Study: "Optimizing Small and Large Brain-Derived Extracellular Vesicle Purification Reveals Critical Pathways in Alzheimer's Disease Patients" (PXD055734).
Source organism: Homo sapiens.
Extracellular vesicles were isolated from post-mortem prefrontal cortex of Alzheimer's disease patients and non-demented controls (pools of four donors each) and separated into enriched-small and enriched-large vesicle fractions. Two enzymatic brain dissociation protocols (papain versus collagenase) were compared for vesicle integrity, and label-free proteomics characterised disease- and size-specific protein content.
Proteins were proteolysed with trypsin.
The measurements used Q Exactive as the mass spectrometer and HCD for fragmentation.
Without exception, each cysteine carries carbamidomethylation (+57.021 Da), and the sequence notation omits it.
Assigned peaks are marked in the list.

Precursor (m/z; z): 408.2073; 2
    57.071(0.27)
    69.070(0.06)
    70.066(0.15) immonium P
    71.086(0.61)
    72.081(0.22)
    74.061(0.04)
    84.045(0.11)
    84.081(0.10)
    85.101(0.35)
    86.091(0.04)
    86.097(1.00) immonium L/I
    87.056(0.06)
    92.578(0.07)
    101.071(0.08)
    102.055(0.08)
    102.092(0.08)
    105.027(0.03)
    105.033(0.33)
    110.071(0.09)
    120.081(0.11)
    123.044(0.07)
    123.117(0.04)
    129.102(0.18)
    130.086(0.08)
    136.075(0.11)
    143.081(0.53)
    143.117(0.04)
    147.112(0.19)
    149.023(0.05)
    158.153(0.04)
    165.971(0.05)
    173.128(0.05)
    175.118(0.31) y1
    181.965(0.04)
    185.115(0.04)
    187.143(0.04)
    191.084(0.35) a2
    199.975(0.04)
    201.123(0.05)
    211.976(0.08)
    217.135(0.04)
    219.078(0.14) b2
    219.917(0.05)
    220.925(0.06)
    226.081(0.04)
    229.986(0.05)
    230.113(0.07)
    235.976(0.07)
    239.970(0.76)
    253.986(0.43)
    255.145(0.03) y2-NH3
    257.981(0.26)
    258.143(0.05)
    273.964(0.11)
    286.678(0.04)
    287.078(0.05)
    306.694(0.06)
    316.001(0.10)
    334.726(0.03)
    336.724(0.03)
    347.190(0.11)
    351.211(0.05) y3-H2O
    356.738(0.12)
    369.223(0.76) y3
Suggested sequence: SMIDPPR, 0.65
Precursor neutral mass: 814.400 Da